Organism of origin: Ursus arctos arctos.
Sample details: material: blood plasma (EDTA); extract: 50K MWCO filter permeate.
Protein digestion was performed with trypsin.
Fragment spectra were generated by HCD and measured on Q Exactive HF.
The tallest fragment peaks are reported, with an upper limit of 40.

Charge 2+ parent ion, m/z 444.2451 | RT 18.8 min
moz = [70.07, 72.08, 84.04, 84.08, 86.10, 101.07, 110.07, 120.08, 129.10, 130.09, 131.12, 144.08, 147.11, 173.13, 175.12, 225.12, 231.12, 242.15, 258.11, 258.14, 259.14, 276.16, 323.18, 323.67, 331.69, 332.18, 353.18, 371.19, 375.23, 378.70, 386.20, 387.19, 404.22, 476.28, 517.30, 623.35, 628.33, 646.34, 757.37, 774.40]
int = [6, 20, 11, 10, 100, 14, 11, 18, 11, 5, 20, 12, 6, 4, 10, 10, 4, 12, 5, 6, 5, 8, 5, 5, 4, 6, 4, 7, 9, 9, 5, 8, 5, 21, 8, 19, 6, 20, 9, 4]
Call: LQELQEK (95%)
Modified residues: none | Intensity explained: 62% | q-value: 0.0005 | Observed mass: 886.476 Da | Order not shown by the fragments: none
Ions assigned: 147.11 -> y1 | 276.16 -> y2 | 404.22 -> y3 | 517.30 -> y4 | 646.34 -> y5 | 323.67 -> y5++ | 774.40 -> y6 | 242.15 -> b2 | 371.19 -> b3 | 129.10 -> y1-H2O | 130.09 -> y1-NH3 | 258.14 -> y2-H2O | 386.20 -> y3-H2O | 387.19 -> y3-NH3 | 628.33 -> y5-H2O | 757.37 -> y6-NH3 | 378.70 -> y6-H2O++ | 225.12 -> b2-NH3 | 353.18 -> b3-H2O | 258.11 -> internal QE | 84.04 -> immonium E-H2O | 84.08 -> immonium K-NH3 | 86.10 -> immonium L/I | 101.07 -> immonium Q